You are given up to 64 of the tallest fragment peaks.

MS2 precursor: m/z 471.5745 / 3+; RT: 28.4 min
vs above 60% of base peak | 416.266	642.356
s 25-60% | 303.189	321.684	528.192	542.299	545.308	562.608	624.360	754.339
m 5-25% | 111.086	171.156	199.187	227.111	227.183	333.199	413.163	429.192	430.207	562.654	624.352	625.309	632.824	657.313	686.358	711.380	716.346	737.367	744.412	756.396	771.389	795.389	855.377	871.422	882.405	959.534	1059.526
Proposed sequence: LAEDIDNPELQR (prob. 99%)
Elemental formula: C59H97N17O23 | Calculated mass: 1411.6943 Da | Share of listed intensity explained: 54% | Bond coverage: 7 of 11 | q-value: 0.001 | Measured neutral mass: 1411.702 Da | Order not fixed by the main ion series: L1-D4, Q11-R12
Assigned peaks:
ion	m/z
y2	303.189
y5^2	321.684
y3	416.266
b4	429.192
b5	542.299
y4	545.308
y5-18	624.352
y5-17	625.309
y5	642.356
b6	657.313
b7-17	754.339
y6	756.396
y7	871.422

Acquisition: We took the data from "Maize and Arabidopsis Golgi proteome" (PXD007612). Organisms in this study: Arabidopsis thaliana and Zea mays. Protein digestion was performed with trypsin. For these measurements the instrument was TripleTOF 5600.